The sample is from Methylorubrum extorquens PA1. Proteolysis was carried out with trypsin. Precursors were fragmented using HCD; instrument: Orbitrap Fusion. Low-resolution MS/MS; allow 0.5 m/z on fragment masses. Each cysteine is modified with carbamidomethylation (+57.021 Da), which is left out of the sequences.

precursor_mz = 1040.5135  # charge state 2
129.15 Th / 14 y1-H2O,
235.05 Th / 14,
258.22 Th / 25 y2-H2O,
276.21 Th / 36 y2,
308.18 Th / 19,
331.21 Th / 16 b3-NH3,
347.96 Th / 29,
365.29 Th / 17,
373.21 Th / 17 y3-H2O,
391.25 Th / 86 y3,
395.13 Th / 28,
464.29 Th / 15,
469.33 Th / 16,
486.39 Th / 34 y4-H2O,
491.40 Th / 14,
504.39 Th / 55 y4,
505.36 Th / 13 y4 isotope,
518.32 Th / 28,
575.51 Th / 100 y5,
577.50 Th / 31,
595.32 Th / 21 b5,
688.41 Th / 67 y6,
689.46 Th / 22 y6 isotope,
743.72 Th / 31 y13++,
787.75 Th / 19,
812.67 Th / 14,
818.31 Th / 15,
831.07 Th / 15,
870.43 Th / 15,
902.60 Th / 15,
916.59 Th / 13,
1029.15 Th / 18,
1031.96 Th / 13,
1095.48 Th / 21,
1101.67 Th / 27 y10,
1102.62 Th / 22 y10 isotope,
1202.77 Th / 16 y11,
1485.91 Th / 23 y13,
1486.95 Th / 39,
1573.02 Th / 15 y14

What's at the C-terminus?
Residue: lysine (K).

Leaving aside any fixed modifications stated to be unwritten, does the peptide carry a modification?
Yes, it carries oxidation on M3.

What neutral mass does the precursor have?
Neutral mass: 2079.012 Da; formula: (m/z − 1.00728) × 2.

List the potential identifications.
ISM[Oxidation]CSPWTSINVLAIDEK
How sure: 99%